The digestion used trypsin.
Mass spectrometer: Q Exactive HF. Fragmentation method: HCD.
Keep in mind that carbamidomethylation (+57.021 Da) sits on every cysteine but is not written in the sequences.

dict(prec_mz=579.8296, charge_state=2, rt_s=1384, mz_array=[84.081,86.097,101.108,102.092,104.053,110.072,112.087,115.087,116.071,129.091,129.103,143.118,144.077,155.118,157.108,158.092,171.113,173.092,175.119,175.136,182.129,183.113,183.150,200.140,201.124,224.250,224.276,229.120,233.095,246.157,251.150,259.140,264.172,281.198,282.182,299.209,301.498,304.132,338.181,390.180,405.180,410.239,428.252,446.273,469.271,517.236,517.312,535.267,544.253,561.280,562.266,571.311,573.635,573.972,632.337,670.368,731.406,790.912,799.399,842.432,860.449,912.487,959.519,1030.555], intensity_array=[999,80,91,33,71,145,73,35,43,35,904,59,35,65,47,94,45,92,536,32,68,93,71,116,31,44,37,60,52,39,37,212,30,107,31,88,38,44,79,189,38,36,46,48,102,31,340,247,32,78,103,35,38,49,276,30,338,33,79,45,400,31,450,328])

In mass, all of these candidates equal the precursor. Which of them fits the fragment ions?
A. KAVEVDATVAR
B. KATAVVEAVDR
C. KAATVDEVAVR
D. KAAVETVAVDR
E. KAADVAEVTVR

Answer: A, KAVEVDATVAR.

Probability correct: 99%
Explained peaks: y(1) (175.119) | y(2) (246.157) | y(4) (446.273) | y(5) (517.312) | y(6) (632.337) | y(7) (731.406) | y(8) (860.449) | y(9) (959.519) | y(10) (1030.555) | b(2) (200.140) | b(3) (299.209) | b(4) (428.252) | y(1)-H2O (157.108) | y(1)-NH3 (158.092) | y(8)-H2O (842.432) | b(2)-H2O (182.129) | b(2)-NH3 (183.113) | b(3)-H2O (281.198) | b(3)-NH3 (282.182) | b(4)-H2O (410.239) | a(1) (101.108) | p-NH3^2+ (571.311) | internal AV-CO (143.118) | internal AV (171.113) | internal AT (173.092) | internal TV (201.124) | internal VE (229.120) | Imm-K-NH3 (84.081) | Imm-R-NH3 (112.087)